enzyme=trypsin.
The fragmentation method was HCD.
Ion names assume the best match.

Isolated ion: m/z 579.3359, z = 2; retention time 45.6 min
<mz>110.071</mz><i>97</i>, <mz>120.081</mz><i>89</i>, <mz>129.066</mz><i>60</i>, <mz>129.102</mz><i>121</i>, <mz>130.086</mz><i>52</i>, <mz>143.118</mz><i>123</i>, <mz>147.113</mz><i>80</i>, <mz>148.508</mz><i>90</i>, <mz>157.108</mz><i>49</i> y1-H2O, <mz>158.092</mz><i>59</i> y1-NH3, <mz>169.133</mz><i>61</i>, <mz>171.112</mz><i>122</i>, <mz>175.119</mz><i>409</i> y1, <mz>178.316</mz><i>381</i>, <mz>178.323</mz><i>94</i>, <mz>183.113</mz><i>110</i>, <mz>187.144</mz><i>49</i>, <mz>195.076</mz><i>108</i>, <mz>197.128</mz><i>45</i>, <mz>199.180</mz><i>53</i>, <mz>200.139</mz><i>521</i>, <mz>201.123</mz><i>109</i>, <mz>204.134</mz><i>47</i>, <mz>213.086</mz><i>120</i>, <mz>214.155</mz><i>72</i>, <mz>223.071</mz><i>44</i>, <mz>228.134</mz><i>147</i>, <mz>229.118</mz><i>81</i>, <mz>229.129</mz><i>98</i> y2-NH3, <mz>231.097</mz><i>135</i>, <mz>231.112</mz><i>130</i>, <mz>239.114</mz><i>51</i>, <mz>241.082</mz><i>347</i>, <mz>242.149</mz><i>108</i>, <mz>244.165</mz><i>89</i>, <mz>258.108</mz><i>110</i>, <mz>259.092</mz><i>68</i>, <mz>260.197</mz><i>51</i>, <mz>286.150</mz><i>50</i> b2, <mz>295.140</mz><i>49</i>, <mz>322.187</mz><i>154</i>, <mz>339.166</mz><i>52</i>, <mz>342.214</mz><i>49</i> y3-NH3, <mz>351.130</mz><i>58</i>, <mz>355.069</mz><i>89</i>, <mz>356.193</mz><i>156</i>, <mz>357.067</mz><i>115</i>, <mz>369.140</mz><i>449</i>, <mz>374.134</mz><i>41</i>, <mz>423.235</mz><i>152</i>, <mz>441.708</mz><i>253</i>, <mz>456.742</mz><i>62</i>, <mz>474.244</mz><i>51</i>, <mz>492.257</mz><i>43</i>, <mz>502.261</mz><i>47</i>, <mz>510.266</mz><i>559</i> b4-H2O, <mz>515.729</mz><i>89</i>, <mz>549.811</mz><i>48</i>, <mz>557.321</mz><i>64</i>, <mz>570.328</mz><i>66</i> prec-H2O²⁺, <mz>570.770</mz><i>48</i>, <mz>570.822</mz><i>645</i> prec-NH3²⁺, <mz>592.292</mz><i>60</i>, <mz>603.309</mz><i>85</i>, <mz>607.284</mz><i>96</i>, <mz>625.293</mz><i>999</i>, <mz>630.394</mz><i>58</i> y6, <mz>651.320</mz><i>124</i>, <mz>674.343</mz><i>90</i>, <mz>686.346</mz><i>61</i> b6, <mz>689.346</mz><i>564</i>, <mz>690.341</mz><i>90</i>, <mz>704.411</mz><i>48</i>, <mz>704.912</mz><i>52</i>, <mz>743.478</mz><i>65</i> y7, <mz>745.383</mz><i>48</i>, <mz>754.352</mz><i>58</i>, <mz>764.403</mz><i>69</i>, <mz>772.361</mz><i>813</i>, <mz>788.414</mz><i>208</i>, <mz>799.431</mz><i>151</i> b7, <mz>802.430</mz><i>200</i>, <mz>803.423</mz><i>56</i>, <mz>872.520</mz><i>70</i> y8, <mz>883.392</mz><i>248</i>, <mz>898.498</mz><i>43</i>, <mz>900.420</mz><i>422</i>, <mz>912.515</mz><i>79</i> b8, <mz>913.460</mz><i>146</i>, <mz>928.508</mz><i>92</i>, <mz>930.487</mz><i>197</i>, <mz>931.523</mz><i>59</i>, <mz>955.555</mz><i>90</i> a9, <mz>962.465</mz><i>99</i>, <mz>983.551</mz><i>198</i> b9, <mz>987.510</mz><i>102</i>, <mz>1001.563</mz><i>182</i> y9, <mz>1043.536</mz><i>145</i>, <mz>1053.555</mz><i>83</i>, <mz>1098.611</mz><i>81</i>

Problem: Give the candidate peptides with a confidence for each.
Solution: {"REELGTLLAR": "99%"}

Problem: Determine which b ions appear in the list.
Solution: b2, b6, b7, b8 and b9.

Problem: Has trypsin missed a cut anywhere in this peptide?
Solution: Missed cleavage count: 1; located after R1.